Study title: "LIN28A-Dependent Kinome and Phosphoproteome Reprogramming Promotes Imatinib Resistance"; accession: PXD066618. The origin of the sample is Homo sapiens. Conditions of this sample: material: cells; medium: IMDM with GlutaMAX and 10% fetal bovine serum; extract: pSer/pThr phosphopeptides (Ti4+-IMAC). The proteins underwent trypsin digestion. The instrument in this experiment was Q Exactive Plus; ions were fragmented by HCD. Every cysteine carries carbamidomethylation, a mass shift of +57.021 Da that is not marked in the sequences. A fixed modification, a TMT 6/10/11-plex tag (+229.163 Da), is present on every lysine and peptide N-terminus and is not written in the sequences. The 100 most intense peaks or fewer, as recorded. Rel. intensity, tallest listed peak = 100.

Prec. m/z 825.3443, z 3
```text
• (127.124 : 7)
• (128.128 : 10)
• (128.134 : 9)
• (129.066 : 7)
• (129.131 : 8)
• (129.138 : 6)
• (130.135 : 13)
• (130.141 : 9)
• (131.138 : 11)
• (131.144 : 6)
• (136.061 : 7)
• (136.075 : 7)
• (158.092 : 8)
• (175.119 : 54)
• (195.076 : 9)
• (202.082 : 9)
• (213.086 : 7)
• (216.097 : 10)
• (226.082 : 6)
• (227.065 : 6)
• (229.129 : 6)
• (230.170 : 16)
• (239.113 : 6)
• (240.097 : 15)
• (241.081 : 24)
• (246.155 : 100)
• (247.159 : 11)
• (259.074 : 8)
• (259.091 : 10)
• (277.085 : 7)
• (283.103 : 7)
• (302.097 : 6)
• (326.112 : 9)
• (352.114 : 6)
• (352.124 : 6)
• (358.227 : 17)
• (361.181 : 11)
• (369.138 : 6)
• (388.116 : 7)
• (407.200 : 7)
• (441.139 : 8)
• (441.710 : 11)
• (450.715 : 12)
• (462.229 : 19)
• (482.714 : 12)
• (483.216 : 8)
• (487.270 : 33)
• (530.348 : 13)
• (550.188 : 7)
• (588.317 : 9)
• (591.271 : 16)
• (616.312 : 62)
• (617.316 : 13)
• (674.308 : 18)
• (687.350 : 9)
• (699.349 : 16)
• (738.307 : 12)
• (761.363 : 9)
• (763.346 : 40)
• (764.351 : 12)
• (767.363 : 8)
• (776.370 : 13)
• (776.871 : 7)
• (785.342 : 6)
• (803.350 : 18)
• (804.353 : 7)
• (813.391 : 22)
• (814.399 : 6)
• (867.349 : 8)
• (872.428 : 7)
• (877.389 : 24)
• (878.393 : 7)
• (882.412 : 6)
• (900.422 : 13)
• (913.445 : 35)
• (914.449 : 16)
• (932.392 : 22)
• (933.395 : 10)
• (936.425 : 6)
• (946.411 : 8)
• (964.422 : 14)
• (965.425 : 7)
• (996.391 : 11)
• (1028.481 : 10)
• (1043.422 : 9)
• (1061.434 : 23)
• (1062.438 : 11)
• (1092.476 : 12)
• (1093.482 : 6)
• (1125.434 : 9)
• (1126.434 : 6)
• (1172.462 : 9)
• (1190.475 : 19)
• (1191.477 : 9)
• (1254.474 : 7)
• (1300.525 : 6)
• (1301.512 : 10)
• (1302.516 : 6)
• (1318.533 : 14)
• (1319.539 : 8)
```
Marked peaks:
175.119,y1
246.155,y2
361.181,y3
462.229,y4
591.271,y5
738.307,y6
867.349,y7
996.391,y8
1125.434,y9
1254.474,y10
358.227,b1
487.270,b2
616.312,b3
763.346,b4
877.389,b5
964.422,b6
1092.476,b7
158.092,y1-17
229.129,y2-17
674.308,y6-64
803.350,y7-64
932.392,y8-64
1061.434,y9-64
1190.475,y10-64
1318.533,y11-64
699.349,b4-64
813.391,b5-64
900.422,b6-64
946.411,b6-18
1028.481,b7-64
588.317,a3
936.425,a6
202.082,internal-NS
216.097,internal-SQ
241.081,internal-EE-18
259.074,internal-EM[Oxidation]-18
259.091,internal-EE
277.085,internal-EM[Oxidation]
230.170,tag ion
127.124,reporter ion
128.128,reporter ion
128.134,reporter ion
129.131,reporter ion
129.138,reporter ion
130.135,reporter ion
130.141,reporter ion
131.138,reporter ion
131.144,reporter ion
247.159,y2 M+1
617.316,b3 M+1
764.351,b4 M+1
804.353,y7-64 M+1
814.399,b5-64 M+1
878.393,b5 M+1
933.395,y8-64 M+1
965.425,b6 M+1
1062.438,y9-64 M+1
1093.482,b7 M+1
1126.434,y9 M+1
1191.477,y10-64 M+1
1319.539,y11-64 M+1
Possible peptides:
1. QEEM[Oxidation]NSQQEEEEM[Oxidation]ETDAR - 0.99
Chemical formula: C92[13C]4H153N26[15N]O45S2; Intensity explained: 73%; From protein: Splicing factor 3B subunit 2 (SF3B2, Q13435); Species: Homo sapiens; Neutral mass: 2473.011 Da